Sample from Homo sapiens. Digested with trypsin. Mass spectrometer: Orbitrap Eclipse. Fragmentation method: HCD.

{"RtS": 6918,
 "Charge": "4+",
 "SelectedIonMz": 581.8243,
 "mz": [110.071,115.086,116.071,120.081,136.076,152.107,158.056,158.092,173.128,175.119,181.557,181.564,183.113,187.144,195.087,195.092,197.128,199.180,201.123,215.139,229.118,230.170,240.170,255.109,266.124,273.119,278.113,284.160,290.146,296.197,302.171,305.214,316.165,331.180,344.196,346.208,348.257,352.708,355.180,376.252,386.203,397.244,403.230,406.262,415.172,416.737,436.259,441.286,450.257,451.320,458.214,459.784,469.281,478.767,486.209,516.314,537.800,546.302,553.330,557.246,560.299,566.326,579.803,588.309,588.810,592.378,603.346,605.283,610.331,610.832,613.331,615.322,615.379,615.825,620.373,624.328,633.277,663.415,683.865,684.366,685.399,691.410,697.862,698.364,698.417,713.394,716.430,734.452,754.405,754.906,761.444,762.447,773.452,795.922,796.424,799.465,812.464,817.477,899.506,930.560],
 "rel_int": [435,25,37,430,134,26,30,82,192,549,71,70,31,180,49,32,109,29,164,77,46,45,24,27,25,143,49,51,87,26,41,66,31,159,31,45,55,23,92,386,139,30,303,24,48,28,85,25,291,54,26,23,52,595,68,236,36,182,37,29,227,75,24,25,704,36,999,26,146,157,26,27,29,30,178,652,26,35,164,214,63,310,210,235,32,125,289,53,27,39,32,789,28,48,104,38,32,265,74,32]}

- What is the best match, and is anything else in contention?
  [TMTpro]-APFAAHGYGAFLTLSILDR
Confidence: secure, 99%

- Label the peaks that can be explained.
  110.071 imm H, 120.081 imm F, 136.076 imm Y, 158.092 y1-NH3, 173.128 int. LS-CO, 175.119 y1, 183.113 int. LS-H2O, 187.144 int. LT-CO, 195.087 int. HG, 197.128 int. LT-H2O, 201.123 int. LS, 215.139 int. LT, 229.118 int. LD, 266.124 int. AHG, 273.119 y2-NH3, 278.113 int. GYG, 284.160 int. TLS-H2O, 290.146 y2, 302.171 int. TLS, 305.214 tag ion, 316.165 int. PFA, 348.257 a1, 376.252 b1, 386.203 y3-NH3, 403.230 y3, 415.172 int. HGYG, 450.257 b6++, 478.767 b7++, 516.314 y4, 560.299 b8++, 566.326 y10-NH3++, 579.803 b9-H2O++, 588.810 b9++, 592.378 a3, 603.346 y5, 615.322 b10-H2O++, 615.825 b10-H2O++ 13C, 620.373 b3, 624.328 b10++, 663.415 a4, 691.410 b4, 697.862 b11++, 698.364 b11++ 13C, 698.417 y6-H2O, 713.394 y13++, 716.430 y6, 734.452 a5, 754.405 b12++, 754.906 b12++ 13C, 762.447 b5, 795.922 b13-H2O++, 799.465 y7-H2O, 817.477 y7, 899.506 b6, 930.560 y8

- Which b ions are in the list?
  b1, b3, b4, b5, b6, b7, b8, b9, b10, b11 and b12.

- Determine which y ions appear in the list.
  y1, y2, y3, y4, y5, y6, y7, y8 and y13.